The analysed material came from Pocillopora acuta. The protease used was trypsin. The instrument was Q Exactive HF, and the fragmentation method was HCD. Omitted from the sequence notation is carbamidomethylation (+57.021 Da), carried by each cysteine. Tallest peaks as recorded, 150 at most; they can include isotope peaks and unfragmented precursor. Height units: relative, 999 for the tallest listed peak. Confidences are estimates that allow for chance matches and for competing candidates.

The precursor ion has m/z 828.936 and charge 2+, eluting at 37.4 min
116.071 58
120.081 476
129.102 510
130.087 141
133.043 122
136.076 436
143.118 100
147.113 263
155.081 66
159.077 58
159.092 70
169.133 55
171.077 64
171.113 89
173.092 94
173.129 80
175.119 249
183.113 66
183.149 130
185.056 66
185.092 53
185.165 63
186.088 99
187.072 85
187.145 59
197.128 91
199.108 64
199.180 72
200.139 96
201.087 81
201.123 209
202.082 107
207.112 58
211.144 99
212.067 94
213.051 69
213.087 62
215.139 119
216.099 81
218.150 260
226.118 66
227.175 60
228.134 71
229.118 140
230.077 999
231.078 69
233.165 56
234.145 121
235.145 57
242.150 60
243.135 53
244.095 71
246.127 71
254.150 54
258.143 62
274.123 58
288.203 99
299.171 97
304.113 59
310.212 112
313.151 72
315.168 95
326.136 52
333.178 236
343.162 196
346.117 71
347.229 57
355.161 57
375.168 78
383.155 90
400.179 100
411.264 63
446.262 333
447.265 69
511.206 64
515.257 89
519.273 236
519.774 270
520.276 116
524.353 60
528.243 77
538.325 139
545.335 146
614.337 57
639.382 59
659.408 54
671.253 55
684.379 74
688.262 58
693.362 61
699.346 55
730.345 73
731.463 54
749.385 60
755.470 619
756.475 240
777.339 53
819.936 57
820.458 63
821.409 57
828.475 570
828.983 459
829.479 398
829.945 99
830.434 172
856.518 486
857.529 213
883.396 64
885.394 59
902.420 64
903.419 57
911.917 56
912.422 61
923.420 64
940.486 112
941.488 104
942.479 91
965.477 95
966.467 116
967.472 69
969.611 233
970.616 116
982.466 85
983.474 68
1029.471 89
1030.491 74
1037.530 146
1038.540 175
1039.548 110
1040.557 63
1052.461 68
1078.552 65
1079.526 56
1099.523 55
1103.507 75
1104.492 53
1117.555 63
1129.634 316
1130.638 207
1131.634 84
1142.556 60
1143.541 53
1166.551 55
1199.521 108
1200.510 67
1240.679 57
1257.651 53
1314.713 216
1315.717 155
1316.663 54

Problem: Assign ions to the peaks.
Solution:
147.113,y1
218.150,y2
333.178,y3
446.262,y4
545.335,y5
755.470,y7
856.518,y8
969.611,y9
1129.634,y10
1314.713,y12
230.077,b2
343.162,b3
400.179,b4
528.243,b5
129.102,y1-H2O
130.087,y1-NH3
200.139,y2-H2O
201.123,y2-NH3
1240.679,y11-NH3
212.067,b2-H2O
213.051,b2-NH3
326.136,b3-NH3
383.155,b4-NH3
671.253,b6-NH3
202.082,a2
315.168,a3
819.936,prec-H2O 2+
143.118,int. LG-CO
159.077,int. DA-CO
171.113,int. LG
183.149,int. PL-CO
186.088,int. GQ
187.072,int. DA
187.145,int. IT-CO
197.128,int. IT-H2O
199.108,int. TP
211.144,int. PL
215.139,int. IT
228.134,int. NL
229.118,int. ID
246.127,int. CI-CO
274.123,int. CI
299.171,int. LGQ
310.212,int. PLV
346.117,int. GQC
375.168,int. CIT
411.264,int. TPLV
538.325,int. PLVID
133.043,imm C(cam)
447.265,y4 13C
756.475,y7 13C
857.529,y8 13C
970.616,y9 13C
1130.638,y10 13C
1131.634,y10 13C2
1315.717,y12 13C

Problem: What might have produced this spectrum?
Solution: DNLGQCITPLVIDAK
Match probability: 99%
Probably co-isolated: GDDGIFEDDFIEER, charge 2, m/z 828.85; its peaks: y1 175.119, y5 693.362, y7 923.420, y8 1052.461, y9 1199.521